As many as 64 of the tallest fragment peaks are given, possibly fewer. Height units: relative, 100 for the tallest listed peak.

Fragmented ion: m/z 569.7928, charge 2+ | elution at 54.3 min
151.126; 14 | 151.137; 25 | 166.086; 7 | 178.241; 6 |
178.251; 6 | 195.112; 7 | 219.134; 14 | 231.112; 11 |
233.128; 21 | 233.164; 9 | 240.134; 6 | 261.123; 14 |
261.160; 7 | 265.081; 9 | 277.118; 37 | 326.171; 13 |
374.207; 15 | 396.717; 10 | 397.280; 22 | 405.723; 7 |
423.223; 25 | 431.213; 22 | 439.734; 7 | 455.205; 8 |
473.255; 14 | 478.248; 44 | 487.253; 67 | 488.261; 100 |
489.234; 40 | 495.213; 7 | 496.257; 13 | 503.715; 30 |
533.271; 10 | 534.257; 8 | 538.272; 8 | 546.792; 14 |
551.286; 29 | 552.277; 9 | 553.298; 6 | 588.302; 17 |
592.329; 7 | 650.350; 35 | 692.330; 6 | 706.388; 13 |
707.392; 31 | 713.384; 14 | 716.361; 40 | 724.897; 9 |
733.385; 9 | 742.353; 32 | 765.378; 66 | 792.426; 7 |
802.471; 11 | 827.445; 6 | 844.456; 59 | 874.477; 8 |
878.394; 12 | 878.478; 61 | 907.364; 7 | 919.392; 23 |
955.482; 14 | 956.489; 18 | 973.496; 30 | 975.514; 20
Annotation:
* 166.09 = y1
* 423.22 = y3
* 551.29 = y4
* 650.35 = y5
* 765.38 = y6
* 439.73 = y7^2
* 975.51 = y8
* 488.26 = y8^2
* 261.12 = b2
* 374.21 = b3
* 489.23 = b4
* 588.30 = b5
* 716.36 = b6
* 844.46 = b7
* 973.50 = b8
* 487.25 = b8^2
* 277.12 = y2-H2O
* 533.27 = y4-H2O
* 534.26 = y4-NH3
* 955.48 = b8-H2O
* 478.25 = b8-H2O^2
* 233.13 = a2
* 326.17 = internal PLD
* 553.30 = internal PLDVQ
ID: YPLDVQKEF
Confidence: almost certain
Close rivals: n/a
Molecular formula: C54H79N11O16
Mass error: +0.4 ppm
Share of listed intensity explained: 57%
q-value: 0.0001
Precursor neutral mass: 1137.571 Da
Order not fixed by the main ion series: none

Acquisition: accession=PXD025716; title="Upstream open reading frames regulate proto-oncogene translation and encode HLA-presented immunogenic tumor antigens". Sample source (organism): Homo sapiens. Conditions of this sample: material: CD34-enriched hematopoietic progenitor cells from mobilized blood; clinical group: benign (no hematological malignancy); extract: HLA class I peptides (W6/32 immunoaffinity); method: nano-LC-MS/MS, Orbitrap Fusion Lumos, CID, positive. These are peptides measured without any protease digest. Spectra were acquired by CID fragmentation.